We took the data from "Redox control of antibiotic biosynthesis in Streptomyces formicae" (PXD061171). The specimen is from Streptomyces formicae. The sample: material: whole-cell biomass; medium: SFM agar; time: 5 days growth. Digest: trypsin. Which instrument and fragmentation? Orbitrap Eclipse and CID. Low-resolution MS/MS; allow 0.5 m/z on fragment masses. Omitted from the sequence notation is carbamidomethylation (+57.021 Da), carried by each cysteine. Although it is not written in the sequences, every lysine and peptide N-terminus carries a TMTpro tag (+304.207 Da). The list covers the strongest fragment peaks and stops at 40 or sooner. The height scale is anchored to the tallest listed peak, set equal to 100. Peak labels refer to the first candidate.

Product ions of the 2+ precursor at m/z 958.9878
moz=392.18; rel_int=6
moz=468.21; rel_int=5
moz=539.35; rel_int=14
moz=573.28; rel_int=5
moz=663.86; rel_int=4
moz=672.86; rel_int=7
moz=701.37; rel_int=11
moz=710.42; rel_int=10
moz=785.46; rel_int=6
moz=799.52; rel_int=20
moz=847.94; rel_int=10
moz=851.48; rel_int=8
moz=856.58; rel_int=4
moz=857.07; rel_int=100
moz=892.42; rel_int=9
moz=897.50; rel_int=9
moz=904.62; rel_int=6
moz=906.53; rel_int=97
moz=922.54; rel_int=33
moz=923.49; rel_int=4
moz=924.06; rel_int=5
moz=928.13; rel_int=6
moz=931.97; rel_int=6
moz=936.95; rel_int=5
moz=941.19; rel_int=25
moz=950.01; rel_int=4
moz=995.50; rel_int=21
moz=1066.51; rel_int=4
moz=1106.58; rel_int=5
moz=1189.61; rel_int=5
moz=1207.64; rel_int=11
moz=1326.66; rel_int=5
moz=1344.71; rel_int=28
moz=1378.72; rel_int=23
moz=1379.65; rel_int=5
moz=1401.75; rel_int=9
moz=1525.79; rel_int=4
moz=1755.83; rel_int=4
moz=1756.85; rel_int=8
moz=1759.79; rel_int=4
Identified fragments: y_6 573.28, y_7 +H 710.42, y_10 +PST 995.50, y_11 +A 1066.51, y_15 1378.72, y_16 +F 1525.79, b_1 +S 392.18, b_2 +F 539.35, b_6 851.48, b_7 +A 922.54, b_9 +PS 1106.58, b_10 +T 1207.64, b_11 +H 1344.71, b_11^2+ 672.86, b_12 +G 1401.75, b_12^2+ 701.37, b_14^2+ +PV 799.52, b_15^2+ +D 857.07, b_16^2+ +V 906.53, b_7-H2O 904.62, b_10-H2O 1189.61, b_11-H2O 1326.66, b_15-H2O^2+ 847.94, b_16-H2O^2+ 897.50, precursor-H2O^2+ 950.01, b_7 13C 923.49, y_15 13C 1379.65
Possible identities:
#1 SFPGGTAPSTHGPVDVS, probability 0.99
Modifications: only the fixed ones
Formula: C78[13C]7H130N20[15N]2O28
Cleavages seen: 11 of 16
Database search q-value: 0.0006
Protein: Peptidase S45, penicillin amidase (KY5_0653c, A0A291Q1Q8)
Residues: 604-620
Taxon: Streptomyces formicae
Measured neutral mass: 1915.961 Da
Cleavage: one end was not made by the enzyme
Residues the ladder does not order: P3-T6, P8-S9, P13-V14